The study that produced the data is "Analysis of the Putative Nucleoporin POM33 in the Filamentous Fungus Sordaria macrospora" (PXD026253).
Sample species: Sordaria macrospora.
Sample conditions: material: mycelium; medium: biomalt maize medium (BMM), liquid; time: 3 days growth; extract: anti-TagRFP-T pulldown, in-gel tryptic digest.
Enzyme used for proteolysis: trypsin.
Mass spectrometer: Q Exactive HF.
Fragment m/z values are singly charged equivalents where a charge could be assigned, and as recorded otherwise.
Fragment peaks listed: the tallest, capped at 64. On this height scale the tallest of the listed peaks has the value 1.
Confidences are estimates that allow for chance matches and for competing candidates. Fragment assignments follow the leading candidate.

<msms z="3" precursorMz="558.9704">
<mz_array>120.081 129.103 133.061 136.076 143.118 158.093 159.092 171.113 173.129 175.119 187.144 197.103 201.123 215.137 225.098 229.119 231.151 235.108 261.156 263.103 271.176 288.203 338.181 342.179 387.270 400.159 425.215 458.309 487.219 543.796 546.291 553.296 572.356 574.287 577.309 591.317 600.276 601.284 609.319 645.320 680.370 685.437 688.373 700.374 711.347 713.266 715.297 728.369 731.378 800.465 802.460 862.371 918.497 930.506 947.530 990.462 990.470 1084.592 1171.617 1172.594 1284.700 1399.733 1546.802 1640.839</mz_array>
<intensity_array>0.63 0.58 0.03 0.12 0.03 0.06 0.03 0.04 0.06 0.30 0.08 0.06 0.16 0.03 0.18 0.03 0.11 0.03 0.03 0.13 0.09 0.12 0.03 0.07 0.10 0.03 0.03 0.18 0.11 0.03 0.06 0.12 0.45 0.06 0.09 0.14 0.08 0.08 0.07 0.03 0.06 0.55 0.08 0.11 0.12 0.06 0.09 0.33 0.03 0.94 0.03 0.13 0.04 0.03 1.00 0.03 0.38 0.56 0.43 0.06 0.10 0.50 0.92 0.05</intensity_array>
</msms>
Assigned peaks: 175.119 = y1, 288.203 = y2, 387.270 = y3, 458.309 = y4, 572.356 = y5, 685.437 = y6, 800.465 = y7, 947.530 = y8, 1084.592 = y9, 1171.617 = y10, 1284.700 = y11, 1399.733 = y12, 700.374 = y12++, 1546.802 = y13, 591.317 = b5, 728.369 = b6, 990.470 = b8, 158.093 = y1-NH3, 271.176 = y2-NH3, 930.506 = y8-NH3, 577.309 = y10-H2O++, 574.287 = b5-NH3, 711.347 = b6-NH3, 487.219 = b8-NH3++, 553.296 = precursor-NH3+++, 143.118 = int. AV-CO, 171.113 = int. AV, 173.129 = int. IS-CO, 197.103 = int. SH-CO, 201.123 = int. IS, 225.098 = int. SH, 229.119 = int. DI, 235.108 = int. FD-CO, 263.103 = int. FD, 338.181 = int. ISH, 400.159 = int. HFD, 120.081 = imm(F)
Rank 1: KFDISHFDLNAVIR
Est. probability: 99%
Molecular formula: C77H119N21O21
Monoisotopic mass: 1673.8889 Da
Share of listed intensity explained: 81%
Backbone bonds with an ion: 13 of 13
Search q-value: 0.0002
Source protein: Transmembrane protein UsgS (SMACR_03523, A0A8S9A2Y1)
Position in protein: 23-36